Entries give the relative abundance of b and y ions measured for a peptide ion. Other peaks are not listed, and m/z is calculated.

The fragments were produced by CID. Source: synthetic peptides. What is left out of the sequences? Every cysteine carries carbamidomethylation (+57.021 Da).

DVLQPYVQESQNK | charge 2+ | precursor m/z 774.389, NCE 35
1092.532:100.0 <y9>
667.341:14.2 <y11²⁺>
456.245:12.3 <b4>
610.799:11.8 <y10²⁺>
328.187:10.8 <b3>
733.348:9.9 <y6>
1220.591:7.3 <y10>
815.430:7.2 <b7>
605.289:4.5 <y5>
476.246:4.3 <y4>
716.361:3.8 <b6>
546.770:3.5 <y9²⁺>
1072.531:3.0 <b9>
832.416:3.0 <y7>
943.488:2.9 <b8>
995.479:1.6 <y8>
1159.563:1.5 <b10>
1287.622:1.1 <b11>
1401.664:0.9 <b12>
389.214:0.8 <y3>
261.156:0.8 <y2>
553.298:0.8 <b5>
1333.675:0.7 <y11>
498.243:0.3 <y8²⁺>
367.177:0.1 <y6²⁺>
215.103:0.1 <b2>

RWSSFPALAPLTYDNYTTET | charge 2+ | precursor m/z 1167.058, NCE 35
1016.531:100.0 <b9>
1317.584:66.5 <y11>
945.494:39.4 <b8>
1388.622:28.8 <y12>
1107.448:27.1 <y9>
1107.529:27.1 <b19²⁺>
1006.400:16.2 <y8>
664.320:14.4 <b5>
664.362:14.4 <b12²⁺>
1113.584:14.2 <b10>
1669.796:14.2 <y15>
1226.668:11.9 <b11>
1327.716:11.7 <b12>
832.410:8.8 <b7>
1490.779:8.1 <b13>
992.484:7.5 <b17²⁺>
1043.007:7.4 <b18²⁺>
1605.806:6.2 <b14>
941.960:5.8 <b16²⁺>
1501.706:5.7 <y13>
1882.912:4.8 <b16>
843.337:4.2 <y7>
1719.849:4.0 <b15>
614.267:3.6 <y5>
1816.864:3.5 <y16>
860.428:3.4 <b15²⁺>
761.373:3.3 <b6>
451.203:2.6 <y4>
517.252:2.5 <b4>
728.310:2.2 <y6>
803.407:2.1 <b14²⁺>
1220.532:1.6 <y10>
343.188:1.3 <b2>
1903.896:0.9 <y17>
557.296:0.7 <b10²⁺>
430.220:0.5 <b3>
350.156:0.4 <y3>
1990.928:0.3 <y18>

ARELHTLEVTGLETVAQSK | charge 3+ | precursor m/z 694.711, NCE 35
475.756:100.0 <b8²⁺>
932.505:83.7 <y9>
660.867:81.9 <b12²⁺>
566.814:80.8 <y11²⁺>
860.965:76.2 <b16²⁺>
924.994:71.8 <b17²⁺>
725.388:70.6 <b13²⁺>
825.446:64.6 <b15²⁺>
1033.552:60.8 <y10>
525.291:59.5 <b9²⁺>
762.399:56.3 <y7>
604.325:54.0 <b11²⁺>
575.814:50.3 <b10²⁺>
633.357:44.1 <y6>
433.241:38.2 <y4>
775.912:25.3 <b14²⁺>
875.483:24.5 <y8>
532.309:21.4 <y5>
968.510:18.7 <b18²⁺>
607.331:18.6 <b5>
466.756:17.5 <y9²⁺>
1132.621:17.0 <y11>
362.203:15.2 <y3>
411.235:15.0 <b7²⁺>
354.693:12.9 <b6²⁺>
950.505:12.8 <b8>
1261.663:12.5 <y12>
1049.574:9.8 <b9>
821.463:8.7 <b7>
234.145:7.9 <y2>
517.280:7.1 <y10²⁺>
631.335:5.2 <y12²⁺>
470.272:4.8 <b4>
708.379:4.7 <b6>
863.473:3.2 <y16²⁺>
357.188:3.1 <b3>
304.169:2.9 <b5²⁺>
738.401:2.3 <y14²⁺>
1207.643:2.1 <b11>
1374.747:2.0 <y13>
1320.727:1.5 <b12>
438.245:1.4 <y8²⁺>
228.146:1.4 <b2>
1150.621:1.3 <b10>
317.182:0.8 <y6²⁺>
1475.795:0.7 <y14>
217.124:0.5 <y4²⁺>

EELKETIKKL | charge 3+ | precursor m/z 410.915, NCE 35
550.322:100.0 <b9²⁺>
301.715:23.1 <y5²⁺>
486.826:17.1 <y8²⁺>
430.284:9.1 <y7²⁺>
388.292:5.3 <y3>
366.237:4.9 <y6²⁺>
501.376:2.9 <y4>
260.197:1.6 <y2>
251.192:1.4 <y4²⁺>
259.092:1.4 <b2>
629.314:1.3 <b5>
132.102:1.1 <y1>
602.424:0.8 <y5>
731.466:0.5 <y6>
365.685:0.3 <b6²⁺>
422.227:0.3 <b7²⁺>
500.271:0.3 <b4>
730.362:0.2 <b6>
972.645:0.2 <y8>
971.541:0.2 <b8>
315.161:0.2 <b5²⁺>
843.446:0.1 <b7>
859.561:0.1 <y7>
372.177:0.1 <b3>

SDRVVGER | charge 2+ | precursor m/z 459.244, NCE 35
358.214:100.0 <y6²⁺>
359.167:35.5 <b3>
743.368:31.4 <b7>
175.119:21.0 <y1>
559.320:15.8 <y5>
361.183:10.5 <y3>
557.304:9.4 <b5>
614.326:3.7 <b6>
715.421:3.7 <y6>
415.728:1.9 <y7²⁺>
203.066:1.8 <b2>
372.188:0.8 <b7²⁺>
304.162:0.7 <y2>
307.666:0.2 <b6²⁺>
279.156:0.2 <b5²⁺>
460.251:0.2 <y4>
280.164:0.1 <y5²⁺>
830.448:0.1 <y7>